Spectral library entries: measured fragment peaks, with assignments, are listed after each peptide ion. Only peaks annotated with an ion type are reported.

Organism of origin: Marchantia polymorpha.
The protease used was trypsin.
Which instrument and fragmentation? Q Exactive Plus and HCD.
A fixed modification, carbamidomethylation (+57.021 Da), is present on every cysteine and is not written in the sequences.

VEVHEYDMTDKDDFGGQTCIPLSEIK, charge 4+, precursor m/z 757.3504
101.071 | 6 <Q immonium>
104.053 | 3 <M immonium>
110.071 | 4 <H immonium>
115.050 | 2 <internal GG>
120.081 | 6 <F immonium>
129.102 | 7 <y1-H2O+>
130.086 | 3 <y1-NH3+>
133.043 | 13 <C(cam) immonium>
147.113 | 6 <y1+>
183.149 | 5 <internal IP-CO>
186.087 | 3 <internal GQ>
201.123 | 3 <a2+>
211.144 | 4 <internal IP>
217.081 | 2 <internal TD>
229.118 | 9 <b2+>
237.134 | 2 <internal VH>
243.109 | 2 <internal GGQ>
246.127 | 5 <internal CI-CO>
260.196 | 8 <y2+>
262.086 | 5 <internal TC>
267.109 | 2 <internal HE>
274.121 | 2 <internal CI>
298.176 | 3 <internal PLS>
330.165 | 3 <internal LSE>
343.707 | 22 <y6++>
366.178 | 2 <internal EVH>
371.227 | 2 <y3-H2O+>
389.239 | 2 <y3+>
427.218 | 15 <internal PLSE>
436.695 | 2 <b7++>
465.245 | 6 <b4+>
476.271 | 11 <y4+>
540.303 | 8 <internal PLSEI>
589.358 | 5 <y5+>
594.287 | 7 <b5+>
613.590 | 2 <b16+++>
668.398 | 2 <y6-H2O+>
686.407 | 100 <y6+>
689.961 | 7 <b18+++>
731.812 | 2 <b12++>
789.324 | 7 <b13++>
799.491 | 14 <y7+>
862.856 | 6 <b14++>
872.377 | 11 <b7+>
882.357 | 2 <b15-H2O++>
891.367 | 7 <b15++>
910.877 | 2 <b16-H2O++>
919.879 | 7 <b16++>
959.524 | 11 <y8+>
975.403 | 3 <b17-NH3++>
983.909 | 10 <b17++>
1003.415 | 7 <b8+>
1025.427 | 7 <b18-H2O++>
1034.431 | 4 <b18++>
1060.561 | 6 <y9+>
1086.460 | 2 <b9-H2O+>
1104.460 | 3 <b9+>
1105.449 | 4 <b19-H2O++>
1105.937 | 3 <b19-NH3++>
1114.441 | 2 <b19++>
1219.491 | 7 <b10+>
Est. probability: 0.99